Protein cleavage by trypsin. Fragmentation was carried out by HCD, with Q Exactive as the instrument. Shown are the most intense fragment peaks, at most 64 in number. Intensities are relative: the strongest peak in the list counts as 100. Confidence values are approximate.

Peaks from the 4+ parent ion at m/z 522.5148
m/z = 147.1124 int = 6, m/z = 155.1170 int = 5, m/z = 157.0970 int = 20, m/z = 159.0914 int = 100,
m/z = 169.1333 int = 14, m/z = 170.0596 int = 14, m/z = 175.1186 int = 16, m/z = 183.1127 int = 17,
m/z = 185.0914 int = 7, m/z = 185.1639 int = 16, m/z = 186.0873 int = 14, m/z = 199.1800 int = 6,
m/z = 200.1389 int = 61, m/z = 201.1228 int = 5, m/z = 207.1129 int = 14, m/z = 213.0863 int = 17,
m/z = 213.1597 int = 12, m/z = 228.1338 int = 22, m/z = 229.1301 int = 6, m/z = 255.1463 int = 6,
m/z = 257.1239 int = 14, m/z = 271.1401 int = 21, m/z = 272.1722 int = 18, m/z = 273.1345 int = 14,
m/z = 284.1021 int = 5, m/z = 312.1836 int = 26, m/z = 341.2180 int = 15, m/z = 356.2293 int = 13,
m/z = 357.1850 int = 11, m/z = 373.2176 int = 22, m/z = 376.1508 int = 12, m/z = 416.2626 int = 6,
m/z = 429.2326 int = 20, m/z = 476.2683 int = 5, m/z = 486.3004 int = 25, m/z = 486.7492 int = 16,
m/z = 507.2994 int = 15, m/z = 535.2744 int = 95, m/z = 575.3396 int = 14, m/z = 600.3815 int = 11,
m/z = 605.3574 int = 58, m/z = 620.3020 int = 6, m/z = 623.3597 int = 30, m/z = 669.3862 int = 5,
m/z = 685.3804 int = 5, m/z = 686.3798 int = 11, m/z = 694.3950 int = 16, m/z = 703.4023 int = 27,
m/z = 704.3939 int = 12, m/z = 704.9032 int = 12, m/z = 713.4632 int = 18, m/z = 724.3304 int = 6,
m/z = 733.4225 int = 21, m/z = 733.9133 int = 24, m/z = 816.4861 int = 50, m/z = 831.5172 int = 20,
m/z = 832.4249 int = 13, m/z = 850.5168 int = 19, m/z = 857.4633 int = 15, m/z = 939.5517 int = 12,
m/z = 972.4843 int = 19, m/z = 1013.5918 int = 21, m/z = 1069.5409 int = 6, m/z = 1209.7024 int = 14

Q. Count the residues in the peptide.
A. 16 amino acid residues.

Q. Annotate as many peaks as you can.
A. 175.12 y1 +R, 272.17 y2 +P, 373.22 y3 +T, 486.30 y4 +L, 623.36 y5 +H, 312.18 y5++, 694.40 y6 +A, 857.46 y7 +Y, 429.23 y7++, 972.48 y8 +D, 486.75 y8++, 1069.54 y9 +P, 535.27 y9++, 357.19 y9+++, 356.23 b2 +LK[GG], 832.42 b6, 255.15 y2-NH3, 605.36 y5-H2O, 724.33 b11-NH3++, 185.09 internal PD-CO, 213.09 internal PD, 376.15 internal PDY, 159.09 immonium W

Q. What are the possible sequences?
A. LK[GG]SFQNWPDYAHLTPR (confidence 0.99)

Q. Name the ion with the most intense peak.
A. m/z 159.0914, ion immonium W, the immonium ion of tryptophan.

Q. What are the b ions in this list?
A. b2 and b6.

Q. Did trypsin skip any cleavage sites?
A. Count: 0.

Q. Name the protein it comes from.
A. E3 ubiquitin-protein ligase XIAP (Xiap, Q60989), residues 167 to 182.